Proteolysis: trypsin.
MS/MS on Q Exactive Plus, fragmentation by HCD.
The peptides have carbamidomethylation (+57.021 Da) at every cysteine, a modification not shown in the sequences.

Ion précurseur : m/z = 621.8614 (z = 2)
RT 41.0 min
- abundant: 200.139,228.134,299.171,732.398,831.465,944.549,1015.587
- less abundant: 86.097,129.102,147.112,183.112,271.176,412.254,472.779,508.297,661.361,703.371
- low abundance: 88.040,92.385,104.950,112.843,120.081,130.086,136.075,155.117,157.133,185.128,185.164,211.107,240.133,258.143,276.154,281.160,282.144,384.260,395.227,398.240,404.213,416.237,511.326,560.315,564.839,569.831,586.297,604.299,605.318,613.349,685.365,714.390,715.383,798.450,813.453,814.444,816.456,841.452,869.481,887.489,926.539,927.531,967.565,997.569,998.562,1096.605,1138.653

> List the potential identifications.
1. NLAIVATRGAEK (0.99)

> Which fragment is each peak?
86.10 [Imm-L/I]; 129.10 [y1-H2O]; 130.09 [y1-NH3]; 147.11 [y1]; 157.13 [LA-CO internal]; 185.13 [LA internal]; 200.14 [a2]; 211.11 [b2-NH3]; 228.13 [b2]; 258.14 [y2-H2O]; 271.18 [a3]; 276.15 [y2]; 281.16 [b3-H2O]; 282.14 [b3-NH3]; 299.17 [b3]; 384.26 [a4]; 395.23 [b4-NH3]; 404.21 [y4]; 412.25 [b4]; 416.24 [y8(2+)]; 472.78 [y9(2+)]; 508.30 [y10(2+)]; 511.33 [b5]; 560.32 [y5]; 564.84 [y11(2+)]; 613.35 [precursor-NH3(2+)]; 661.36 [y6]; 714.39 [y7-H2O]; 732.40 [y7]; 813.45 [y8-H2O]; 814.44 [y8-NH3]; 831.47 [y8]; 926.54 [y9-H2O]; 927.53 [y9-NH3]; 944.55 [y9]; 967.57 [b10]; 997.57 [y10-H2O]; 998.56 [y10-NH3]; 1015.59 [y10]; 1096.61 [b11]

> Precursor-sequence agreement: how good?
The m/z should be 621.8619 in theory, so the error is -0.8 ppm.